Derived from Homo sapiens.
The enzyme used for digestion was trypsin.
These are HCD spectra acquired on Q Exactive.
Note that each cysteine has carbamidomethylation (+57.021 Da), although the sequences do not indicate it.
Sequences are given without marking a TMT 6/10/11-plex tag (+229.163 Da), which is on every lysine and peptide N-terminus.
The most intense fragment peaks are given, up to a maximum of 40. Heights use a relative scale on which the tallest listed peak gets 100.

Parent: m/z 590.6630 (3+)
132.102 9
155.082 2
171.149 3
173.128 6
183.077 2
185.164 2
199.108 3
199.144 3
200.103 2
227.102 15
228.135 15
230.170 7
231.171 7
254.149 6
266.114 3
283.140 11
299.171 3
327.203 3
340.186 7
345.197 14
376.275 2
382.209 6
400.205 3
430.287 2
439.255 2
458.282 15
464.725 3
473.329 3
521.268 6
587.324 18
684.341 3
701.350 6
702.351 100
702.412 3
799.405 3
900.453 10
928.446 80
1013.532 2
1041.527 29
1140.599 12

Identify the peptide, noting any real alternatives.
DIEDPEIVVQATVL
Chance of being right: 99%

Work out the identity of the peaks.
y1 (132.102); y2 (231.171); b1 (345.197); b2 (458.282); b3 (587.324); b4 (702.351); b5 (799.405); b6 (928.446); b7 (1041.527); b8 (1140.599); b4-H2O (684.341); a2 (430.287); a6 (900.453); a7 (1013.532); int VV-CO (171.149); int PE-CO (199.108); int VV (199.144); int QA (200.103); int PE (227.102); int VQ (228.135); int VQA (299.171); int VVQ (327.203); int PEI (340.186); int PEIV (439.255); intact tag (230.170)

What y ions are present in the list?
y1 and y2.

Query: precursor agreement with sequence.
From the calculated m/z, 590.6627, an error of +0.6 ppm follows.